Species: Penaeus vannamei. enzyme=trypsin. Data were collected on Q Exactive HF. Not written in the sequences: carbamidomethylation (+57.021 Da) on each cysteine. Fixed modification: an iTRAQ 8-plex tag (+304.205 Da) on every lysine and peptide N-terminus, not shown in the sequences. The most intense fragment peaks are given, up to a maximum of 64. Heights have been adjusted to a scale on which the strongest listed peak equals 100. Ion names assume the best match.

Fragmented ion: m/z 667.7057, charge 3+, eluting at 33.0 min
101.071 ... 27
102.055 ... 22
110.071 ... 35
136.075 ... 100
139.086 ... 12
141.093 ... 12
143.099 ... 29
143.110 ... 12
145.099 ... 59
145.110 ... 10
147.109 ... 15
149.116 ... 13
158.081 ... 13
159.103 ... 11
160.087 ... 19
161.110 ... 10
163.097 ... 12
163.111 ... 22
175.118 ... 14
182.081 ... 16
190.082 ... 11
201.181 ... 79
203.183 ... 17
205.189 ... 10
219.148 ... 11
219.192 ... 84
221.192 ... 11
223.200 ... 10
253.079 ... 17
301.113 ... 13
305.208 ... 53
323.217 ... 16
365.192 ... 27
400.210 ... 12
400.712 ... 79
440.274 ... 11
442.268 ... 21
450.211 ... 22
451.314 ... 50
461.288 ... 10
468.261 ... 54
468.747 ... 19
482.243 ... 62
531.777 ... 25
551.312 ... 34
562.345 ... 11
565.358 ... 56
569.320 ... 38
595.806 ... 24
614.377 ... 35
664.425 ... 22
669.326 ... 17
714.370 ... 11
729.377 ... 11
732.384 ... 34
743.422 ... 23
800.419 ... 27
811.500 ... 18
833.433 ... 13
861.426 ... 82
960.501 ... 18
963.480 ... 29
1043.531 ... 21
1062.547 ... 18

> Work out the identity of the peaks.
451.314 y1 +K, 565.358 y2 +N, 664.425 y3 +V, 811.500 y4 +F, 442.268 b1 +H, 729.377 b4 +TGE, 365.192 b4 2+, 800.419 b5 +A, 400.712 b5 2+, 963.480 b6 +Y, 482.243 b6 2+, 1062.547 b7 +V, 531.777 b7 2+, 595.806 b8 2+ +Q, 101.071 imm. Q, 102.055 imm. E, 110.071 imm. H, 136.075 imm. Y

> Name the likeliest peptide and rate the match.
HTGEAYVQFVNK
Probability correct: 99%
Other possibilities: none